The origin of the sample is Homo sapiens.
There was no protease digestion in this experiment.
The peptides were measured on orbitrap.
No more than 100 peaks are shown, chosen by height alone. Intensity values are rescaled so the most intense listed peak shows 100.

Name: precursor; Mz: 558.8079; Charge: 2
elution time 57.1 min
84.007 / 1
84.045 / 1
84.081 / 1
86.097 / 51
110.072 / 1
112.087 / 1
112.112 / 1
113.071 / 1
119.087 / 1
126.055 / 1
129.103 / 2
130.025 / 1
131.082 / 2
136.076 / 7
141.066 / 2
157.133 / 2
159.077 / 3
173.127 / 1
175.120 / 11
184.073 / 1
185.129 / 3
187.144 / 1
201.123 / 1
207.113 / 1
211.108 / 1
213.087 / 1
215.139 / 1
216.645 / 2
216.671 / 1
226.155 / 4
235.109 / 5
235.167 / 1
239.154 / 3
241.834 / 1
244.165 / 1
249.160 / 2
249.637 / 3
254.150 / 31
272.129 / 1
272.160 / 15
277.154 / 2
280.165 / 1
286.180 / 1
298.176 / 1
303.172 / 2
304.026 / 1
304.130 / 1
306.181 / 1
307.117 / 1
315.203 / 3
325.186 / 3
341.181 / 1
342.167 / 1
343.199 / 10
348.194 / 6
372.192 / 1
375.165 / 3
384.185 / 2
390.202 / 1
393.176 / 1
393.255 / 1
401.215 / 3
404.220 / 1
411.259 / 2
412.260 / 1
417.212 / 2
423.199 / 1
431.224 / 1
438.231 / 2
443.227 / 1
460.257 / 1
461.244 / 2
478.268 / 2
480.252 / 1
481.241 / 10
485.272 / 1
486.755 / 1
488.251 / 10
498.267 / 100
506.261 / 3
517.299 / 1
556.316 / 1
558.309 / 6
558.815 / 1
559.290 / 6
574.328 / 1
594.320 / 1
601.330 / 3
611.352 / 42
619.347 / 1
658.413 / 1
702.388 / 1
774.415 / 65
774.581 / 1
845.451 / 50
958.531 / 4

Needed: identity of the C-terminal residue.
R, that is, arginine.

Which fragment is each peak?
imm E-18 at 84.045 | imm L/I at 86.097 | imm R-17 at 112.087 | a2 at 131.082 | imm Y at 136.076 | b2-18 at 141.066 | int(IA-28) at 157.133 | b2 at 159.077 | y1 at 175.120 | int(IA) at 185.129 | int(TI-28) at 187.144 | int(AY-28) at 207.113 | int(TI) at 215.139 | int(AY) at 235.109 | a3 at 244.165 | int(YL-28) at 249.160 | b3-18 at 254.150 | b3 at 272.160 | int(YL) at 277.154 | y5^2 at 306.181 | a4 at 315.203 | b4-18 at 325.186 | b4 at 343.199 | int(IAY) at 348.194 | y3-17 at 384.185 | y3 at 401.215 | a5 at 478.268 | y4-18 at 480.252 | y4-17 at 481.241 | b5-18 at 488.251 | y4 at 498.267 | b5 at 506.261 | y5-17 at 594.320 | b6-18 at 601.330 | y5 at 611.352 | b6 at 619.347 | y6 at 774.415 | y7 at 845.451 | y8 at 958.531

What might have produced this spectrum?
GTIAYLPPER [0.99]

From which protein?
Receptor-interacting serine/threonine-protein kinase 4 (RIPK4, P57078), residues 183 to 192.

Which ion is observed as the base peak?
Peak m/z 498.267 -> y4: the last 4 residues (PPER), charge 1+.